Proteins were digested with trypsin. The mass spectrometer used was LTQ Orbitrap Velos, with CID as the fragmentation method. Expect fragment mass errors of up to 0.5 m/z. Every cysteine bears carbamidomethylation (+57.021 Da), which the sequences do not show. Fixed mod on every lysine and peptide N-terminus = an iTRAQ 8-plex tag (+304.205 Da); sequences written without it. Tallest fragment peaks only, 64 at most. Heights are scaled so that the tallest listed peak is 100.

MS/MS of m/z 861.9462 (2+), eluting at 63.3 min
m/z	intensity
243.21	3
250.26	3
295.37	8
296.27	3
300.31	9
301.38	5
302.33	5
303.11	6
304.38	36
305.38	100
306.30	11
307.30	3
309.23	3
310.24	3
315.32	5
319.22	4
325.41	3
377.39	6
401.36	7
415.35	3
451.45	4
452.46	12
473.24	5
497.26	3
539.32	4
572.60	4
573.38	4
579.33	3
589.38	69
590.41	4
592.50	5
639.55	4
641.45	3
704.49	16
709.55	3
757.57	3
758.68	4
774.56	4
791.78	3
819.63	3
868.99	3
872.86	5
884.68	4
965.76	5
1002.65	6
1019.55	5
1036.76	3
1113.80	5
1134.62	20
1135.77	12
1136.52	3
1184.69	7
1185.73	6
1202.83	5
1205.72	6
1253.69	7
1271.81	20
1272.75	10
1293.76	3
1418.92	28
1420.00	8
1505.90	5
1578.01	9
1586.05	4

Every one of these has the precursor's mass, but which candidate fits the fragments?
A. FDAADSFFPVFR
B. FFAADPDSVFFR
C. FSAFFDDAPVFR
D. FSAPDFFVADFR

It's C: FSAFFDDAPVFR.

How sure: 99%
Peak labels: 589.38 -> y5; 704.49 -> y6; 819.63 -> y7; 1184.69 -> y10; 1271.81 -> y11; 452.46 -> b1; 539.32 -> b2; 757.57 -> b4; 1019.55 -> b6; 1134.62 -> b7; 1205.72 -> b8; 304.38 -> y2-H2O; 1253.69 -> y11-H2O; 592.50 -> b3-H2O; 590.41 -> y5 13C; 1135.77 -> b7 13C; 1185.73 -> y10 13C; 1272.75 -> y11 13C